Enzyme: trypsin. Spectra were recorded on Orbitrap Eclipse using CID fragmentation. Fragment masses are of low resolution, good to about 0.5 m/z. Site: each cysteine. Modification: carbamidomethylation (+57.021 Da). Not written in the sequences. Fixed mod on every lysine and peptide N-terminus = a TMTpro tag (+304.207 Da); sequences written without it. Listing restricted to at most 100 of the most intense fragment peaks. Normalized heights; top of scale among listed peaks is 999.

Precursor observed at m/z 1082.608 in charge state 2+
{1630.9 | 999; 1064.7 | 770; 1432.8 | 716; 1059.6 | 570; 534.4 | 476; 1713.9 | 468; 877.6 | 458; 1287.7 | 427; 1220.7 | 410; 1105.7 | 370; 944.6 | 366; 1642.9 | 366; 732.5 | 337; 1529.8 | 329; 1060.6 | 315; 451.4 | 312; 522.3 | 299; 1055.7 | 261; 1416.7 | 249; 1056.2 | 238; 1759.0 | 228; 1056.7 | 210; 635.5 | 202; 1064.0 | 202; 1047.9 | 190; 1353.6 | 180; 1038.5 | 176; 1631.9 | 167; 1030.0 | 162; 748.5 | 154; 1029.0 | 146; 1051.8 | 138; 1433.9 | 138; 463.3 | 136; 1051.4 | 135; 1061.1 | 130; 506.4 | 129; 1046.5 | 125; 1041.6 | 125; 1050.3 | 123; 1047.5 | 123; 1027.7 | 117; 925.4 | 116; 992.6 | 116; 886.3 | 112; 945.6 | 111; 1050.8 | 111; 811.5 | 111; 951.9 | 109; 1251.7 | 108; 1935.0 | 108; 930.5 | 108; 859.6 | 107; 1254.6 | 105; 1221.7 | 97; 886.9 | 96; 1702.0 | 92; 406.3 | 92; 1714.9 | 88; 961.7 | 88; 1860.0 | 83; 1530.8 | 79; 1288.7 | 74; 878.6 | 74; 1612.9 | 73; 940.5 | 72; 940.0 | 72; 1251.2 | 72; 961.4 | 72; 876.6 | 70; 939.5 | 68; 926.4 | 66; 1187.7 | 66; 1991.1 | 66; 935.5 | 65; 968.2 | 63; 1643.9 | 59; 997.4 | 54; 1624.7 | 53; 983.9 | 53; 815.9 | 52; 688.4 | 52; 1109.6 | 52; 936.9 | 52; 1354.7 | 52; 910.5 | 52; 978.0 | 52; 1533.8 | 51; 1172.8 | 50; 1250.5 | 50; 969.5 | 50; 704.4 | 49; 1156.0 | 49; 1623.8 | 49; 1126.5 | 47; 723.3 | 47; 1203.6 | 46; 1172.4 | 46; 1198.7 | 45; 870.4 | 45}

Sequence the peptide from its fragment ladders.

The 2+ precursor ion, m/z 1082.608, has neutral mass 2163.201 Da.

The y ladder begins at 19.018 (water plus a proton) and is read from the C-terminus:
y1 451.4: +432.4 = K(+304.21)
y2 522.3: +70.9 = A
y3 635.5: +113.2 = L/I
y4 748.5: +113.0 = L/I
y5 877.6: +129.1 = E
y6 992.6: +115.0 = D
y7 1105.7: +113.1 = L/I
y8 1220.7: +115.0 = D
y10 1432.8: +212.1 = a gap consistent with D + P, or L/I + V
y11 1533.8: +101.0 = T
y12 1630.9: +97.1 = P
y13 1702.0: +71.1 = A
y14 1759.0: +57.0 = G
From the end of the y ladder to the whole peptide (MH+): 405.2 = T with the terminal +304.21

b series read N-terminus first; origin at a proton (1.007):
b1 406.3: +405.3 = T with the terminal +304.21
b2 463.3: +57.0 = G
b3 534.4: +71.1 = A
b5 732.5: +198.1 = a gap consistent with P + T, or V + V
b7 944.6: +212.1 = a gap consistent with D + P, or L/I + V
b8 1059.6: +115.0 = D
b9 1172.8: +113.2 = L/I
b10 1287.7: +114.9 = D
b11 1416.7: +129.0 = E
b12 1529.8: +113.1 = L/I
b13 1642.9: +113.1 = L/I
b14 1713.9: +71.0 = A
Whole peptide (MH+, less water) minus the last b ion: 432.3 = K(+304.21)

Sequence with mass gaps: TGAPT(212.1 Da)DLDELLAK. L stands for leucine or isoleucine, which have the same mass.

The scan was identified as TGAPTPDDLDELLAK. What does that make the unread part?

212.1 Da is PD, whose residues add up to 212.080.
Total: 2163.192 Da calculated, 2163.201 Da from the precursor.

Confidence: confident
Peak annotations: 1630.9 y12 | 1432.8 y10 | 1059.6 b8 | 534.4 b3 | 1713.9 b14 | 877.6 y5 | 1287.7 b10 | 1220.7 y8 | 1105.7 y7 | 944.6 b7 | 1642.9 b13 | 732.5 b5 | 1529.8 b12 | 1060.6 b8 M+1 | 451.4 y1 | 522.3 y2 | 1416.7 b11 | 1759.0 y14 | 635.5 y3 | 1631.9 y12 M+1 | 748.5 y4 | 1433.9 y10 M+1 | 463.3 b2 | 506.4 a3 | 1041.6 b8-H2O | 992.6 y6 | 945.6 b7 M+1 | 811.5 b6-H2O | 859.6 y5-H2O | 1221.7 y8 M+1 | 1702.0 y13 | 406.3 b1 | 1714.9 b14 M+1 | 1530.8 b12 M+1 | 1288.7 b10 M+1 | 878.6 y5 M+1 | 1612.9 y12-H2O | 1643.9 b13 M+1 | 1533.8 y11 | 1172.8 b9 | 704.4 a5 | 1203.6 y8-NH3